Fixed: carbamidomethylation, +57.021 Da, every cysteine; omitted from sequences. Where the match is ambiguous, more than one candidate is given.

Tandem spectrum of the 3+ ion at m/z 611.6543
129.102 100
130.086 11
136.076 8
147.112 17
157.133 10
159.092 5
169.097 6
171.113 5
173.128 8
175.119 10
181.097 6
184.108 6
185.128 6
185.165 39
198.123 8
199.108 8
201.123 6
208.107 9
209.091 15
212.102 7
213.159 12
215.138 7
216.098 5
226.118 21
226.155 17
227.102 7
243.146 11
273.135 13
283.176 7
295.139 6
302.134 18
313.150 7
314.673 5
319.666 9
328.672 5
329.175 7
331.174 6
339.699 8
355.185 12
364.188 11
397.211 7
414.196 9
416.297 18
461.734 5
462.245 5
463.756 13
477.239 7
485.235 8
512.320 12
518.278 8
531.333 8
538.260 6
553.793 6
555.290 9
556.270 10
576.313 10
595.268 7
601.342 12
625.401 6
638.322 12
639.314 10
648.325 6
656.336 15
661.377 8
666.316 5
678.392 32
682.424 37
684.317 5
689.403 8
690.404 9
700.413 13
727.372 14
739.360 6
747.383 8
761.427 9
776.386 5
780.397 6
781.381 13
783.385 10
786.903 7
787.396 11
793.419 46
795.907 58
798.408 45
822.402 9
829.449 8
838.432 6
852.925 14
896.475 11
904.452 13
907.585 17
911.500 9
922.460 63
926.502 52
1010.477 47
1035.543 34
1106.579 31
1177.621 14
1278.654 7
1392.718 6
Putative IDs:
  KNPTNTAALEDFDRIK (confidence 0.99)
Calculated monoisotopic mass: 1831.9428 Da
Error: -1.0 ppm
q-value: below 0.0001
From protein: cAMP-dependent protein kinase (A0A7M6UG35)
Residues: 35-50
Organism: Nasonia vitripennis
Fragment assignments:
129.102,y1-18
130.086,y1-17
147.112,y1
157.133,int AL-28
171.113,int PT-28
181.097,int PT-18
184.108,int NP-28
185.128,int AL
199.108,int PT
212.102,int NP
216.098,int TN
226.118,b2-17
243.146,b2
295.139,int NPT-18
313.150,int NPT
319.666,b6-18^2+
328.672,b6^2+
339.699,y5^2+
355.185,b7-18^2+
364.188,b7^2+
397.211,y6^2+
414.196,int PTNT
416.297,y3
461.734,y7^2+
485.235,int PTNTA
518.278,y8^2+
538.260,b5-17
553.793,y9^2+
555.290,b5
556.270,int PTNTAA
638.322,b6-18
639.314,b6-17
656.336,b6
678.392,y5
727.372,b7
747.383,y13^2+
776.386,y6-17
780.397,b8-18
781.381,b8-17
786.903,y14-18^2+
793.419,y6
795.907,y14^2+
798.408,b8
852.925,y15^2+
904.452,y7-18
911.500,b9
922.460,y7
1035.543,y8
1106.579,y9
1177.621,y10
1278.654,y11
1392.718,y12

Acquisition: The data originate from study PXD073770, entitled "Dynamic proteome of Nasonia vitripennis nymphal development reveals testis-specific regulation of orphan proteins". Sample: Nasonia vitripennis. The proteins underwent trypsin digestion. Instrument | Q Exactive HF.